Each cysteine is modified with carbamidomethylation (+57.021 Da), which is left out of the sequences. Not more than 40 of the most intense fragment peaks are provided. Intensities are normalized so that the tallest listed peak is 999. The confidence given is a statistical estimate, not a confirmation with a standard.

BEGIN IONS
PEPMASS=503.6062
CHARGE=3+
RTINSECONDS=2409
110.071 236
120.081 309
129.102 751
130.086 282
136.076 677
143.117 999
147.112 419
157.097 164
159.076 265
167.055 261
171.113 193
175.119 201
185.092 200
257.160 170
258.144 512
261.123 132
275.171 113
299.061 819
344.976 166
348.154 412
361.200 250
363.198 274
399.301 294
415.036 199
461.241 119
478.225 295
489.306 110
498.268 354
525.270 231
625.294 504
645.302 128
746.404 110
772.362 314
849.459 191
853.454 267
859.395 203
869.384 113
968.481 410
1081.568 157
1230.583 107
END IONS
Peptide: AVSAVLDNQIHVDK, 0.99
Molecular formula: C65H109N19O22
Calculated monoisotopic mass: 1507.7995 Da
Mass error: -1.8 ppm
Explained intensity: 41%
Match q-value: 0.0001
Precursor neutral mass: 1507.797 Da
Fragment assignments: y1 = 147.112; y4 = 498.268; y7 = 853.454; y8 = 968.481; y9 = 1081.568; b2 = 171.113; b3 = 258.144; y1-H2O = 129.102; y1-NH3 = 130.086; y6-H2O^2+ = 361.200; a2 = 143.117; imm H = 110.071
Apparently also in the isolation window: M[+15.9949]SFFDSTR [z=2] - y1 = 175.119; y3 = 363.198; y4 = 478.225; y5 = 625.294; y6 = 772.362; y7 = 859.395

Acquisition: Source organism: Schistosoma mansoni. The sample: material: esophageal fragment of adult worm; time: adult, 45 days after mouse infection. Proteins were proteolysed with trypsin. Instrument used: Q Exactive HF.